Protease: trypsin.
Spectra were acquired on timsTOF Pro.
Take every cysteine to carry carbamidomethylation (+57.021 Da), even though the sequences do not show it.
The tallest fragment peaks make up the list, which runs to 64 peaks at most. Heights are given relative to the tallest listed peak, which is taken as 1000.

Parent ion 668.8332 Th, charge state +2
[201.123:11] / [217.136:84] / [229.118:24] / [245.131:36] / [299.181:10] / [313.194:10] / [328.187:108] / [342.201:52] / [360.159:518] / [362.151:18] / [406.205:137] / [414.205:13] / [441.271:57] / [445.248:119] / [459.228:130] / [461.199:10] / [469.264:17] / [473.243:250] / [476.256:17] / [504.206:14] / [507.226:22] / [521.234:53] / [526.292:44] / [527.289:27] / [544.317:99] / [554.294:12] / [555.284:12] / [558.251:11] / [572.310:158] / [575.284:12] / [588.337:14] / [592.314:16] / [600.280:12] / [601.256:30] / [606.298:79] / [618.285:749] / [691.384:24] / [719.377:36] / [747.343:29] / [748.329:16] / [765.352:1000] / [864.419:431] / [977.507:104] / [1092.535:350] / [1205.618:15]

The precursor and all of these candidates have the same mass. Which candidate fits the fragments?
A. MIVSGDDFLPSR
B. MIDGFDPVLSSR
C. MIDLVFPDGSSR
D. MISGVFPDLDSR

C, namely MIDLVFPDGSSR.

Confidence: 0.99
Peak labels:
y4+: 406.205
y5+ +D: 521.234
y6+ +P: 618.285
y7+ +F: 765.352
y8+ +V: 864.419
y9+ +L: 977.507
y10+ +D: 1092.535
y11+ +I: 1205.618
b2+ +MI: 245.131
b3+ +D: 360.159
b4+ +L: 473.243
b5+ +V: 572.310
b6+ +F: 719.377
y5-NH3+: 504.206
y6-H2O+: 600.280
y6-NH3+: 601.256
y7-H2O+: 747.343
y7-NH3+: 748.329
b5-H2O+: 554.294
a2+: 217.136
a4+: 445.248
a5+: 544.317
a6+: 691.384
ID-CO internal: 201.123
ID internal: 229.118
DLV internal: 328.187
IDL internal: 342.201
IDLV internal: 441.271